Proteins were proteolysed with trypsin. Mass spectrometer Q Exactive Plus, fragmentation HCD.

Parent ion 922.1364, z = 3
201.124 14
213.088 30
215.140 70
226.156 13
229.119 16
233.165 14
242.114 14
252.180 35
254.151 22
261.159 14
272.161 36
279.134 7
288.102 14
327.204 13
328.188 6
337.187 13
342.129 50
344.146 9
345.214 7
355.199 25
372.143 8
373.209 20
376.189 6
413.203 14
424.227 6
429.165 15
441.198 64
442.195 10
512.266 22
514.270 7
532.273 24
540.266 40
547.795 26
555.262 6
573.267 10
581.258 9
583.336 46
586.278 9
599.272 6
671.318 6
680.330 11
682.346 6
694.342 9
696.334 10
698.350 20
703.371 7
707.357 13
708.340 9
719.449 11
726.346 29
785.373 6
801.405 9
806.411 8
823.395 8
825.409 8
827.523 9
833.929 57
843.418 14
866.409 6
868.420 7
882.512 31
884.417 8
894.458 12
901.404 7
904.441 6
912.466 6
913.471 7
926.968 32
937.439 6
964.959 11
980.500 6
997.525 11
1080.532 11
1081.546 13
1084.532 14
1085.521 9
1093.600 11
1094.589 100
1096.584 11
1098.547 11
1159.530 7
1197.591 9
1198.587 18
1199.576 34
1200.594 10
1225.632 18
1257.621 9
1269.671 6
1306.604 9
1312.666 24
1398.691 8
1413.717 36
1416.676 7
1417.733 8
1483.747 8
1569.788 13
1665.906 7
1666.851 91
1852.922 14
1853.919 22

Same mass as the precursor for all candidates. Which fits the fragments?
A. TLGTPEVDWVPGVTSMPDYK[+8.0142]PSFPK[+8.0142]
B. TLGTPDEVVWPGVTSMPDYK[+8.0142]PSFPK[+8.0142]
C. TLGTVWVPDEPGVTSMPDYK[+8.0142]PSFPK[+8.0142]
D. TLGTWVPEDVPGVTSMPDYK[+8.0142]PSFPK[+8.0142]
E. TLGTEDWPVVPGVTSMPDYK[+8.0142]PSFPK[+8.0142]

TLGTPDEVVWPGVTSMPDYK[+8.0142]PSFPK[+8.0142], choice B.

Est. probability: 99%
Labelled peaks: 201.124 -> internal VT | 213.088 -> internal PD | 215.140 -> b2 | 229.119 -> internal EV | 252.180 -> y2 | 254.151 -> b3-H2O | 272.161 -> b3 | 328.188 -> internal EVV | 342.129 -> internal PDE | 344.146 -> internal DEV | 345.214 -> a4 | 355.199 -> b4-H2O | 373.209 -> b4 | 441.198 -> internal PDEV | 514.270 -> internal EVVW | 540.266 -> internal PDEVV | 547.795 -> y9++ | 573.267 -> internal PGVTSM | 583.336 -> y5 | 698.350 -> y12-H2O++ | 707.357 -> y12++ | 719.449 -> y6 | 726.346 -> internal PDEVVW | 825.409 -> y15-NH3++ | 833.929 -> y15++ | 882.512 -> y7 | 894.458 -> b9-H2O | 912.466 -> b9 | 913.471 -> b9 isotope | 926.968 -> y16++ | 980.500 -> y8-NH3 | 997.525 -> y8 | 1080.532 -> b10-H2O | 1081.546 -> y19-H2O++ | 1094.589 -> y9 | 1098.547 -> b10 | 1225.632 -> y10 | 1312.666 -> y11 | 1413.717 -> y12 | 1569.788 -> y14 | 1666.851 -> y15 | 1852.922 -> y16 | 1853.919 -> y16 isotope